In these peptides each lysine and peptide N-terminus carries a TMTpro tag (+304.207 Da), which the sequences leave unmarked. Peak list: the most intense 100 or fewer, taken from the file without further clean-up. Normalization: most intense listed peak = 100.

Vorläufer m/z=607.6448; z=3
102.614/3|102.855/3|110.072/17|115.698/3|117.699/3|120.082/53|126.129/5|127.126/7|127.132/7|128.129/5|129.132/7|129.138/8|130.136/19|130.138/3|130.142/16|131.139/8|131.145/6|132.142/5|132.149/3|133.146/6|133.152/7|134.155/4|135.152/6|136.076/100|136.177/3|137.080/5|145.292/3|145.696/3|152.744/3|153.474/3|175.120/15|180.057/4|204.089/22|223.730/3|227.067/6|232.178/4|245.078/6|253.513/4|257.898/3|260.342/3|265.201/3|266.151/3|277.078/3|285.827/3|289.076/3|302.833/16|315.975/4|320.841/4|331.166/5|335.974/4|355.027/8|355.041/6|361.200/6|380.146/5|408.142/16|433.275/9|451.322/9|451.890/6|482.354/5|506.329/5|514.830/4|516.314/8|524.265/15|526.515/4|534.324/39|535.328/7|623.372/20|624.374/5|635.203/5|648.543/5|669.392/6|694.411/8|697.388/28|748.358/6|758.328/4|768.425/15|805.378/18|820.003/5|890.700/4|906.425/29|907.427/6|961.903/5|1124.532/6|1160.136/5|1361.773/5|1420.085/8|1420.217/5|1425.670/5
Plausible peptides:
  GATYAFTGSHYWR (confidence 0.99)
PTMs: only the fixed ones | Molecular formula: C79[13C]7H118N20[15N]2O22 | Calculated mass: 1819.8967 Da | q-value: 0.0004 | From protein: Hemopexin (Hpx, Q91X72) | Order taken from the database: G1-A2
Ion assignments: 136.076 immonium Y; 120.082 immonium F; 534.324 b3; 906.425 y7; 697.388 b4; 130.136 tag reporter; 805.378 y6; 110.072 immonium H; 130.142 tag reporter; 175.120 y1; 768.425 b5; 524.265 y3; 433.275 b2; 129.138 tag reporter; 131.139 tag reporter; 516.314 b3-18; 535.328 b3 iso1; 129.132 tag reporter; 133.152 tag reporter; 127.132 tag reporter; 127.126 tag reporter; 131.145 tag reporter; 907.427 y7 iso1; 748.358 y5; 669.392 a4; 135.152 tag reporter; 1124.532 y9; 361.200 y2; 133.146 tag reporter; 128.129 tag reporter; 137.080 immonium Y iso1; 331.166 y4^2+; 126.129 tag reporter; 132.142 tag reporter; 506.329 a3; 134.155 tag reporter; 132.149 tag reporter; 130.138 tag reporter

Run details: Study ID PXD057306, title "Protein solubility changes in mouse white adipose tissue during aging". The biological material was derived from Mus musculus. Conditions of this sample: run type: fraction series; material: white adipose tissue; fraction: basic pH reverse phase fraction 12. Proteolysis was carried out with trypsin. Instrument: Q Exactive HF, HCD.